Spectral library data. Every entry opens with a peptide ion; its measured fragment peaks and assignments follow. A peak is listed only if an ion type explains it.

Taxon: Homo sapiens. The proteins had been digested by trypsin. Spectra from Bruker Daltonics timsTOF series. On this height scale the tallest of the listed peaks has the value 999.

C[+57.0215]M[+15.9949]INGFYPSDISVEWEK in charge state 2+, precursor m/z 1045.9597
308.070 = 259 <b2>; 316.127 = 133 <int. EW>; 393.164 = 168 <a3>; 421.153 = 700 <b3>; 462.227 = 429 <y3>; 535.193 = 515 <b4>; 591.276 = 483 <y4>; 592.220 = 191 <b5>
711.286 = 181 <a6>; 722.255 = 370 <b6-NH3>; 739.286 = 420 <b6>; 777.379 = 345 <y6>; 835.890 = 131 <y14++>; 838.347 = 157 <b7-CH4SO>; 874.353 = 254 <a7>; 885.334 = 168 <b7-NH3>
886.332 = 184 <b7-NH3 isotope>; 890.448 = 258 <y7>; 892.422 = 168 <y15++>; 902.352 = 634 <b7>; 1037.454 = 224 <precursor-NH3++>; 1189.569 = 999 <y10>; 1352.621 = 201 <y11>
Reliability: 0.99

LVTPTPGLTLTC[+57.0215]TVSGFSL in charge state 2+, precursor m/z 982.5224
292.126 = 215 <int. SGF>; 314.204 = 388 <b3>; 366.199 = 206 <y3>; 379.158 = 245 <int. SGFS>; 405.210 = 105 <y4-H2O>; 423.221 = 150 <y4>; 466.262 = 149 <int. PTPGL>; 492.244 = 163 <y5-H2O>
510.251 = 999 <y5>; 567.309 = 160 <int. PTPGLT>; 609.320 = 260 <y6>; 710.370 = 242 <y7>; 779.459 = 474 <b8>; 862.498 = 111 <b9-H2O>; 870.400 = 235 <y8>; 880.507 = 305 <b9>
953.432 = 106 <y9-H2O>; 971.446 = 370 <y9>; 973.507 = 276 <precursor-H2O++>; 975.582 = 174 <b10-H2O>; 993.590 = 420 <b10>; 1084.529 = 155 <y10>; 1094.639 = 173 <b11>; 1185.581 = 102 <y11>
1254.666 = 130 <b12>; 1355.723 = 85 <b13>; 1436.778 = 104 <b14-H2O>; 1454.778 = 105 <b14>; 1455.781 = 142 <b14 isotope>
Reliability: 0.90
Not ruled out: LVTPTGPLTLTC[+57.0215]TVSGFSL, 0.10

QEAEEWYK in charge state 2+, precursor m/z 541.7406
241.081 = 54 <b2-NH3>; 310.174 = 198 <y2>; 312.117 = 186 <b3-NH3>; 322.153 = 40 <int. WY-CO>; 350.146 = 26 <int. WY>; 404.187 = 49 <y6-H2O++>; 413.189 = 41 <y6++>; 440.172 = 113 <b4-H2O>
441.159 = 123 <b4-NH3>; 459.171 = 34 <int. EAEE>; 496.252 = 358 <y3>; 516.209 = 33 <int. AEEW>; 532.734 = 999 <precursor-H2O++>; 569.219 = 260 <b5-H2O>; 570.208 = 72 <b5-NH3>; 587.228 = 29 <b5>
607.284 = 80 <y4-H2O>; 625.293 = 457 <y4>; 736.323 = 249 <y5-H2O>; 754.337 = 304 <y5>; 755.293 = 203 <b6-H2O>; 756.285 = 70 <b6-NH3>; 807.369 = 63 <y6-H2O>; 825.375 = 514 <y6>
918.361 = 146 <b7-H2O>; 936.398 = 44 <y7-H2O>; 954.426 = 96 <y7>
Reliability: 0.99